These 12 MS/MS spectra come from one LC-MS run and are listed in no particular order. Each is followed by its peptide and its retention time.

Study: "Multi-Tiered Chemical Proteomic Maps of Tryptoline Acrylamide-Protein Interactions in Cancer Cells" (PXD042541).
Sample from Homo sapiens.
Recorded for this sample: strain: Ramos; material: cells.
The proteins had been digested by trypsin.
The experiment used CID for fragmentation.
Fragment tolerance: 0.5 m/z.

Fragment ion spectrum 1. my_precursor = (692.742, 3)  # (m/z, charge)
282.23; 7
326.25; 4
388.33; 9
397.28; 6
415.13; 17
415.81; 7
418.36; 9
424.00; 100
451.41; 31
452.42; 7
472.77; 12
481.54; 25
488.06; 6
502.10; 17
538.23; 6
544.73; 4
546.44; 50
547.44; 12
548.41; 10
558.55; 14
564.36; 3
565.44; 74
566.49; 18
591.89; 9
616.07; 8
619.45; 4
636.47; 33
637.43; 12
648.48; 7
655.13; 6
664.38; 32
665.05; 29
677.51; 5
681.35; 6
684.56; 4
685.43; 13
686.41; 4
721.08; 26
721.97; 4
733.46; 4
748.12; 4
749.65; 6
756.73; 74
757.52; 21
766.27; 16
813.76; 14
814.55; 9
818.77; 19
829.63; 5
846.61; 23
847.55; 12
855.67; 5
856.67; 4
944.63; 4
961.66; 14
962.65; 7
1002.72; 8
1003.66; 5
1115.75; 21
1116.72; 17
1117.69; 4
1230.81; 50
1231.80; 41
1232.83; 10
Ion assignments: [(424.00, "y5++"), (565.44, "y2"), (756.73, "b11++"), (546.44, "b2"), (1230.81, "b8"), (1231.80, "b8 M+1"), (636.47, "y3"), (664.38, "b9++"), (451.41, "y1"), (721.08, "b10++"), (481.54, "y6++"), (846.61, "y5"), (1115.75, "b7"), (566.49, "y2 M+1"), (502.10, "b6++"), (1116.72, "b7 M+1"), (766.27, "y11++"), (813.76, "b12++"), (558.55, "b7++"), (961.66, "y6"), (637.43, "y3 M+1"), (847.55, "y5 M+1"), (418.36, "b1"), (616.07, "b8++"), (1002.72, "b6"), (962.65, "y6 M+1"), (452.42, "y1 M+1"), (749.65, "y4"), (855.67, "b5"), (1003.66, "b6 M+1"), (829.63, "y5-NH3"), (619.45, "y3-NH3"), (944.63, "y6-NH3")]
Possible identities:
* (tmtpro)-LQPPDFIDPLANK(tmtpro) (0.99)
RT: 134.9 min

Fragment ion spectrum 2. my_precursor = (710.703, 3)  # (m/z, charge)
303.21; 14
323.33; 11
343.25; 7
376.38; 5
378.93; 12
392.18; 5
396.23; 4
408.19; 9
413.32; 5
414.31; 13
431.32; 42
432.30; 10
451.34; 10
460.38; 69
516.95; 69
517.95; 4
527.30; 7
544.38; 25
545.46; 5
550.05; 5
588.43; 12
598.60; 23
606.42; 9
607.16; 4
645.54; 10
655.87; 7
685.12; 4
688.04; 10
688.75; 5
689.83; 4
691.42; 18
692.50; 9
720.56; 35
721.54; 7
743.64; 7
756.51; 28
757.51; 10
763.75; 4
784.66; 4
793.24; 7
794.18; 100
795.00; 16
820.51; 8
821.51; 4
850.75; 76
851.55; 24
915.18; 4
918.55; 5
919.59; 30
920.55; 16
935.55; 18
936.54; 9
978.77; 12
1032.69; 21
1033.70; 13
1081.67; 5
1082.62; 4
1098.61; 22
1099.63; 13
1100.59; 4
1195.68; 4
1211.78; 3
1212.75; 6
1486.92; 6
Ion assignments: [(794.18, "b11++"), (850.75, "b12++"), (516.95, "b7++"), (460.38, "b6++"), (431.32, "y3"), (720.56, "b10++"), (919.59, "b6"), (756.51, "b5"), (544.38, "y4"), (598.60, "b8++"), (1098.61, "y8"), (1032.69, "b7"), (935.55, "y7"), (691.42, "y5"), (920.55, "b6 M+1"), (303.21, "y2"), (1033.70, "b7 M+1"), (414.31, "y3-NH3"), (1099.63, "y8 M+1"), (978.77, "b14++"), (588.43, "b3"), (378.93, "b5++"), (688.04, "y10++"), (757.51, "b5 M+1"), (432.30, "y3 M+1"), (606.42, "y9++"), (692.50, "y5 M+1"), (936.54, "y7 M+1"), (820.51, "y6"), (655.87, "b9++"), (527.30, "y4-NH3"), (413.32, "y3-H2O"), (545.46, "y4 M+1"), (1081.67, "y8-NH3"), (918.55, "y7-NH3"), (376.38, "b1"), (550.05, "y8++"), (1082.62, "y8-NH3 M+1"), (821.51, "y6 M+1"), (1195.68, "b8"), (1211.78, "y9")]
Possible identities:
* (tmtpro)-APDPAYIYDEFLQQR (0.99)
RT: 134.5 min

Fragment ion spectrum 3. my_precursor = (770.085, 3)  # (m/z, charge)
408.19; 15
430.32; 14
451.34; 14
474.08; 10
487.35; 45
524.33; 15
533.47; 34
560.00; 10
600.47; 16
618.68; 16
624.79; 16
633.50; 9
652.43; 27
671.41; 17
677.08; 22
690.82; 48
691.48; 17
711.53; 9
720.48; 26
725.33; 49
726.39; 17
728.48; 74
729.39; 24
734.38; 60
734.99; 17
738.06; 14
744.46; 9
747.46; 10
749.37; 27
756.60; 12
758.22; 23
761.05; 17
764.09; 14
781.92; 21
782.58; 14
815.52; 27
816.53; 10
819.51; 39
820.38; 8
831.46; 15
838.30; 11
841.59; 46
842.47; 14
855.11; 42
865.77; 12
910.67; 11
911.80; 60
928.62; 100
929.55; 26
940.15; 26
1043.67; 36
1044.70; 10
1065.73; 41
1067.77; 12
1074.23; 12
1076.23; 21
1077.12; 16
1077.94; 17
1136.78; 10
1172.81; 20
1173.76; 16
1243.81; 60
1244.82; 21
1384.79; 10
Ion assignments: [(928.62, "y10 or b5"), (728.48, "y8"), (911.80, "b14++"), (734.38, "b10++"), (1243.81, "b8"), (690.82, "y14++ or b9++"), (841.59, "y9"), (487.35, "y5"), (855.11, "b13++"), (1065.73, "y11"), (819.51, "b12++"), (1043.67, "b6"), (533.47, "y11++"), (815.52, "b4"), (652.43, "b3"), (940.15, "b15++"), (729.39, "y8 M+1"), (1244.82, "b8 M+1"), (1172.81, "b7"), (671.41, "y7"), (600.47, "y6"), (1173.76, "b7 M+1"), (430.32, "y4"), (842.47, "y9 M+1"), (1067.77, "b18++"), (910.67, "b5-H2O"), (560.00, "y12-H2O++"), (747.46, "y15++"), (1044.70, "b6 M+1"), (816.53, "b4 M+1"), (1136.78, "y12"), (633.50, "y13++")]
Possible identities:
* (tmtpro)-AYLYLDEAHSIGALGPTGR (0.99)
RT: 95.2 min

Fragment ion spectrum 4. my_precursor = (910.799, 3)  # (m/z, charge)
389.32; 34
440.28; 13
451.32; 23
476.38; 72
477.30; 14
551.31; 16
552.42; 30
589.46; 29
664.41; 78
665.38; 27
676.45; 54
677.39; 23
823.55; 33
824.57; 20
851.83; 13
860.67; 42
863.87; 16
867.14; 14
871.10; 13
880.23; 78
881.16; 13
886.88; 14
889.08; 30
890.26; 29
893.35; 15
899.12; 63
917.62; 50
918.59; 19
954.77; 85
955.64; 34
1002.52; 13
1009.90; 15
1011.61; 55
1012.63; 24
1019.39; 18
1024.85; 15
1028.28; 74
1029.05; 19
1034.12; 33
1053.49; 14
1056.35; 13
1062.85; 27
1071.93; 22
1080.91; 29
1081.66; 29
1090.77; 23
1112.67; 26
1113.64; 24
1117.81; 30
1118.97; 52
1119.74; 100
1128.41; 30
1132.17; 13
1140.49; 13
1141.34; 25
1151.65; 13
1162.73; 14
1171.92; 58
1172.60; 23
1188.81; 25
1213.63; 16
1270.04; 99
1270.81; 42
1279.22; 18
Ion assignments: [(954.77, "b16++"), (880.23, "b15-H2O++"), (664.41, "b3"), (1028.28, "b17++"), (476.38, "y4"), (1171.92, "b20++"), (1011.61, "y9"), (676.45, "y6"), (917.62, "b6"), (860.67, "b14++"), (389.32, "y3"), (1034.12, "y20++"), (823.55, "y7"), (889.08, "b15++"), (1117.81, "b8"), (1128.41, "b19++"), (1081.66, "y21-H2O++"), (589.46, "y5"), (665.38, "b3 M+1"), (1112.67, "y10"), (1188.81, "b9"), (1012.63, "y9 M+1"), (677.39, "y6 M+1"), (1090.77, "y21++"), (1071.93, "b18++"), (824.57, "y7 M+1"), (918.59, "b6 M+1"), (551.31, "b2"), (863.87, "y16++"), (477.30, "y4 M+1"), (1162.73, "b20-H2O++")]
Possible identities:
* (tmtpro)-MDLPGVSIADEGETGMFSLSTIR (0.99)
RT: 158.4 min

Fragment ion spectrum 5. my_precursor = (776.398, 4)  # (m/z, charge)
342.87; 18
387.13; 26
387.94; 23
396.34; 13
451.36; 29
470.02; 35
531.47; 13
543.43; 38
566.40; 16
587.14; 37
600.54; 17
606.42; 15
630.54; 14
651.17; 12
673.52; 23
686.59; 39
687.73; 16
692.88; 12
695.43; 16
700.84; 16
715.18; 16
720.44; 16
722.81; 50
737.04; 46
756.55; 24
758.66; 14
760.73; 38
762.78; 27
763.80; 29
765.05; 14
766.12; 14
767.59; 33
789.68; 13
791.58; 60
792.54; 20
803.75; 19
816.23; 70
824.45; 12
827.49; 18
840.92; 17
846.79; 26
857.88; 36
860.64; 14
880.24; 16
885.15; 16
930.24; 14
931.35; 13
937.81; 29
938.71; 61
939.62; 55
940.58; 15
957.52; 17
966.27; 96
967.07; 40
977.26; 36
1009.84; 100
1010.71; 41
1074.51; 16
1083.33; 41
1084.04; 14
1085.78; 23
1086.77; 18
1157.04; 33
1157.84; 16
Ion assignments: [(1009.84, "y15++"), (966.27, "y14++"), (816.23, "y11++ or b13++"), (938.71, "b6"), (791.58, "b5"), (722.81, "y16+++"), (737.04, "b11++"), (1083.33, "y16++"), (686.59, "y8++"), (587.14, "y12+++ or b8++"), (857.88, "y20+++ or b14-H2O++"), (1157.04, "y17++"), (937.81, "y13++"), (451.36, "y3"), (1085.78, "b7"), (792.54, "b5 M+1"), (1086.77, "b7 M+1"), (695.43, "y5"), (880.24, "y12++"), (566.40, "y4"), (720.44, "b4"), (824.45, "y6")]
Possible identities:
* (tmtpro)-VQSTAFFSGDQASTDK(tmtpro)EEDYIR (0.99)
RT: 79.4 min

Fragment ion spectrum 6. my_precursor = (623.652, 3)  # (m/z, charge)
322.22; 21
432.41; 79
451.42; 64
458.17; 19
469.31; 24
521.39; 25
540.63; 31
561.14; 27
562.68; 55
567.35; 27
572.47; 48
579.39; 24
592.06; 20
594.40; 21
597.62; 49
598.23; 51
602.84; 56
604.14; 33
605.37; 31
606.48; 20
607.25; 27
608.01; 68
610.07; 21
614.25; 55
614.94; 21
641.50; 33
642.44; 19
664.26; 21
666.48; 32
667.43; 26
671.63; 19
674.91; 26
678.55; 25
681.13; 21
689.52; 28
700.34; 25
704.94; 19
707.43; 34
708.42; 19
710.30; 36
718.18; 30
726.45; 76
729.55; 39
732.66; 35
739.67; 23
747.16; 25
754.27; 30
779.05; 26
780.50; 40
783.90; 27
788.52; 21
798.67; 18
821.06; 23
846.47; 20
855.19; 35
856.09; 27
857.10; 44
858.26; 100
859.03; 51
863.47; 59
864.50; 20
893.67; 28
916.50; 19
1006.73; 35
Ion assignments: [(432.41, "y6++"), (726.45, "y5"), (863.47, "y6"), (572.47, "b7++"), (780.50, "b4"), (1006.73, "b6"), (893.67, "b5"), (783.90, "b10++"), (674.91, "y10++"), (521.39, "b2"), (579.39, "y4-H2O"), (739.67, "y11++"), (864.50, "y6 M+1"), (846.47, "y6-NH3")]
Possible identities:
* (tmtpro)-SEVC(cam)ILHEYMQR (0.99)
RT: 56.4 min

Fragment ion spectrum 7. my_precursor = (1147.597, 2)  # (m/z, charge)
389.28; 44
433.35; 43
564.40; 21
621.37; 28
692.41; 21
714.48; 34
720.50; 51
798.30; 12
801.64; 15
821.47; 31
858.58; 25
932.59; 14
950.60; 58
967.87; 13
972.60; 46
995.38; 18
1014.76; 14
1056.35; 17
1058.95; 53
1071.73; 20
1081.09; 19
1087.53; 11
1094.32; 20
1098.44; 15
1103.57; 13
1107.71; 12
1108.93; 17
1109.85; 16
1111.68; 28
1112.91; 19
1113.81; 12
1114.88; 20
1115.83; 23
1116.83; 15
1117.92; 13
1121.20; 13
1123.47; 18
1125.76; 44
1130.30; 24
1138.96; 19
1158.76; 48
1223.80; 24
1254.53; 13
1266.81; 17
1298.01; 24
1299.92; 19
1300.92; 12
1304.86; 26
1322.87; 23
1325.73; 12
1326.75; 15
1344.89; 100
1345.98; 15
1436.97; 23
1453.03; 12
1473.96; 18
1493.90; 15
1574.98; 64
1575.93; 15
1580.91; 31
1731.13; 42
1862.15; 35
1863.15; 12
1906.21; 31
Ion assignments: [(1344.89, "y12"), (1574.98, "y14"), (950.60, "b6"), (720.50, "b4"), (1158.76, "y11"), (972.60, "y9"), (389.28, "y3"), (433.35, "b1"), (1731.13, "y16"), (1862.15, "y17"), (714.48, "y6"), (1906.21, "b15"), (821.47, "b5"), (1580.91, "b12"), (621.37, "b3"), (1304.86, "b9-H2O"), (858.58, "y8"), (1223.80, "b8"), (1322.87, "b9"), (1436.97, "b10"), (692.41, "a4"), (564.40, "b2"), (1071.73, "y10"), (1138.96, "prec-H2O++"), (1473.96, "y13"), (1345.98, "y12 M+1"), (1575.93, "y14 M+1"), (801.64, "y7"), (1493.90, "b11"), (1326.75, "y12-H2O"), (932.59, "b6-H2O"), (1863.15, "y17 M+1")]
Possible identities:
* (tmtpro)-QMGVTEWSVNGSPIDTLR (0.99)
RT: 107.2 min

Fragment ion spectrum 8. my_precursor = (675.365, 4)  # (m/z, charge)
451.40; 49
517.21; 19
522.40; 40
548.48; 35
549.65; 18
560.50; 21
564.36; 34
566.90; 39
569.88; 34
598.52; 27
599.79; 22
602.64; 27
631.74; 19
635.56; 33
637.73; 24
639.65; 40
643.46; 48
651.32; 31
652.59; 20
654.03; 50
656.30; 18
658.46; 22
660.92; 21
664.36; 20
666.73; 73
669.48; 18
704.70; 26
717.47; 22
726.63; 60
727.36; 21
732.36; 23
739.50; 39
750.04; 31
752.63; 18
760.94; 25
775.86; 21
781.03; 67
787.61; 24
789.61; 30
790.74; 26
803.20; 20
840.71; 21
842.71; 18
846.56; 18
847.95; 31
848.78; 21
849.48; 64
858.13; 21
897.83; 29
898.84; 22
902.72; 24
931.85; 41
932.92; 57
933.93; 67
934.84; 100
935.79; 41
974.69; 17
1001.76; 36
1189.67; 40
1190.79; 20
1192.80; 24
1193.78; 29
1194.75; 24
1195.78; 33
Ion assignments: [(781.03, "y11++"), (849.48, "y12++"), (726.63, "b17+++"), (451.40, "y1"), (522.40, "y2"), (566.90, "y12+++"), (1001.76, "b7"), (569.88, "b8++"), (1195.78, "b9"), (651.32, "y3"), (789.61, "b5"), (598.52, "b9++"), (902.72, "b6"), (732.36, "y17+++"), (658.46, "b4-H2O"), (599.79, "y13+++"), (752.63, "y10++")]
Possible identities:
* (tmtpro)-LSNGLLVHGPQC(cam)HSENEAK(tmtpro) (0.99)
RT: 37.5 min

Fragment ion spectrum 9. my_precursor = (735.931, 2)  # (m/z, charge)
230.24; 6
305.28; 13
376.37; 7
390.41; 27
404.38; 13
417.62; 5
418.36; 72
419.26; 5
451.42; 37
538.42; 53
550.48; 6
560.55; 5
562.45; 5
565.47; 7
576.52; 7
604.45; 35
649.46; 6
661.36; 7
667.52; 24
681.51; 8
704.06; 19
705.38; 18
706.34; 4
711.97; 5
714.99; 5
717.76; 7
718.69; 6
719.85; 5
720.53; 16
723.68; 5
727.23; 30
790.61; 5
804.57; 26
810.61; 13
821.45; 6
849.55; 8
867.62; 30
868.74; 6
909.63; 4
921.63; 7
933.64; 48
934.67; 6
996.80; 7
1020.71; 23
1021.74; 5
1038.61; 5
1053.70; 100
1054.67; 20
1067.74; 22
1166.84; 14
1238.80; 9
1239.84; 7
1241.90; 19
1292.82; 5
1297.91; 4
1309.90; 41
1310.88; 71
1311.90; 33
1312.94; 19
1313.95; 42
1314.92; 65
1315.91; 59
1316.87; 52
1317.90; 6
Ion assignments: [(1053.70, "y6"), (418.36, "b1"), (538.42, "y2"), (933.64, "b5"), (451.42, "y1"), (604.45, "b2"), (727.23, "prec-H2O++"), (867.62, "y5"), (390.41, "a1"), (804.57, "b4"), (667.52, "y3"), (1020.71, "b6"), (1054.67, "y6 M+1"), (705.38, "a3"), (720.53, "y4-H2O"), (849.55, "y5-H2O"), (576.52, "a2"), (868.74, "y5 M+1"), (934.67, "b5 M+1"), (649.46, "y3-H2O"), (419.26, "b1 M+1"), (1021.74, "b6 M+1")]
Possible identities:
* (tmtpro)-LWEAESK(tmtpro) (0.90)
RT: 58.8 min

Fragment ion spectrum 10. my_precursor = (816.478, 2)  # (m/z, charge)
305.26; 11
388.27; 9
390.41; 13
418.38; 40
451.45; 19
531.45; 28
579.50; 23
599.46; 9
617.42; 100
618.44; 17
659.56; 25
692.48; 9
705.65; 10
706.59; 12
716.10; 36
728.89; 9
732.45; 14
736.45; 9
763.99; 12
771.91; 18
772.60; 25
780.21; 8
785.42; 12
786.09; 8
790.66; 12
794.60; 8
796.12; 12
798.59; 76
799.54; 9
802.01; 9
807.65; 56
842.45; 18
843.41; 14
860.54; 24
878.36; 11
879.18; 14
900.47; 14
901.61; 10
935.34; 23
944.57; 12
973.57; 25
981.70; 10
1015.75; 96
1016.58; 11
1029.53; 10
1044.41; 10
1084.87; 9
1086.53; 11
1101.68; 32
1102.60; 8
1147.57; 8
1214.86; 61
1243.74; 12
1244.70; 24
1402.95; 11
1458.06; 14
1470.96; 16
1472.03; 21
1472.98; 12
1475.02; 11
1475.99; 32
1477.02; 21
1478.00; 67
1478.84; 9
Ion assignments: [(617.42, "y6"), (1015.75, "b6"), (1214.86, "y11"), (807.65, "prec-H2O++"), (418.38, "b1"), (1101.68, "y10"), (531.45, "b2"), (772.60, "b4"), (659.56, "b3"), (973.57, "y9"), (860.54, "y8"), (842.45, "y8-H2O"), (618.44, "y6 M+1"), (732.45, "y7"), (1458.06, "b11"), (390.41, "a1"), (1016.58, "b6 M+1"), (1102.60, "y10 M+1")]
Possible identities:
* (tmtpro)-LIQIQDNGTGIR (0.99)
RT: 67.2 min

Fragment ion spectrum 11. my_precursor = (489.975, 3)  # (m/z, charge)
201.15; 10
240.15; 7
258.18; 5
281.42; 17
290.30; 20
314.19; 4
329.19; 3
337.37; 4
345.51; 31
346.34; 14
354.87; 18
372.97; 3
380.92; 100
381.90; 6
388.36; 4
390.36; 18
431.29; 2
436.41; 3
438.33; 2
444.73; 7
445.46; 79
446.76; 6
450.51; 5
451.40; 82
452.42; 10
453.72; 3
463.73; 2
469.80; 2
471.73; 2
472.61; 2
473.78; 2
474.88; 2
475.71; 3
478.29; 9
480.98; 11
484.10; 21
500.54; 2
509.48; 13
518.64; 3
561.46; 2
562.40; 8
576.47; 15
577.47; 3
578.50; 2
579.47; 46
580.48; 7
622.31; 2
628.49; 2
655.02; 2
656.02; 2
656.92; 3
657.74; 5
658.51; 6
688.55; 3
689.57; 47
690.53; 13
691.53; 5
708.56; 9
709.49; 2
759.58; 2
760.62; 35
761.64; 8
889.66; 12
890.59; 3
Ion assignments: [(380.92, "b5++"), (451.40, "y1"), (445.46, "b6++"), (689.57, "b4"), (579.47, "y2"), (760.62, "b5"), (345.51, "b4++"), (484.10, "prec-H2O+++"), (290.30, "y2++"), (354.87, "y3++"), (390.36, "y4++"), (576.47, "b3"), (509.48, "b7++"), (889.66, "b6"), (452.42, "y1 M+1"), (708.56, "y3"), (562.40, "y2-NH3"), (761.64, "b5 M+1"), (580.48, "y2 M+1"), (890.59, "b6 M+1"), (436.41, "b6-H2O++"), (577.47, "b3 M+1"), (709.49, "y3 M+1")]
Possible identities:
* (tmtpro)-SLALAEQK(tmtpro) (0.99)
RT: 45.7 min

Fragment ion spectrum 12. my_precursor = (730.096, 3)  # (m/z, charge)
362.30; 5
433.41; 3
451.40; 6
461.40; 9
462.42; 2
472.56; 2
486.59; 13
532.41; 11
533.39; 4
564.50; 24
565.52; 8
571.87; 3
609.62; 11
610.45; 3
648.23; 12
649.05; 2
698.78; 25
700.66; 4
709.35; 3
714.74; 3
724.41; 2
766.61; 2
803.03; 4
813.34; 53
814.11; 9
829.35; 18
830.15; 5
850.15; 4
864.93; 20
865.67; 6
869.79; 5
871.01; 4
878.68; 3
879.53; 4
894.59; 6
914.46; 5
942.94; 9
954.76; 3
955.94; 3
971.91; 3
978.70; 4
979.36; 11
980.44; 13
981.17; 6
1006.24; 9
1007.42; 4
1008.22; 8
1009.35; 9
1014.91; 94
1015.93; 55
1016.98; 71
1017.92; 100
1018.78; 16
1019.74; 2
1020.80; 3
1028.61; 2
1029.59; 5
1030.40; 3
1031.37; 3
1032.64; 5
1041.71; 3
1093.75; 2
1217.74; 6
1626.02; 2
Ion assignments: [(813.34, "b13++"), (564.50, "y2"), (864.93, "y13++"), (829.35, "y12++"), (486.59, "b7++"), (648.23, "b10++"), (609.62, "y8++"), (532.41, "b3"), (461.40, "b2"), (565.52, "y2 M+1"), (894.59, "y5"), (1217.74, "y8"), (451.40, "y1"), (869.79, "b14++"), (362.30, "b1"), (533.39, "b3 M+1"), (724.41, "prec-H2O+++"), (766.61, "y4"), (462.42, "b2 M+1")]
Possible identities:
* (tmtpro)-GVAPVSRPPEQSDLK(tmtpro) (0.99)
RT: 34.9 min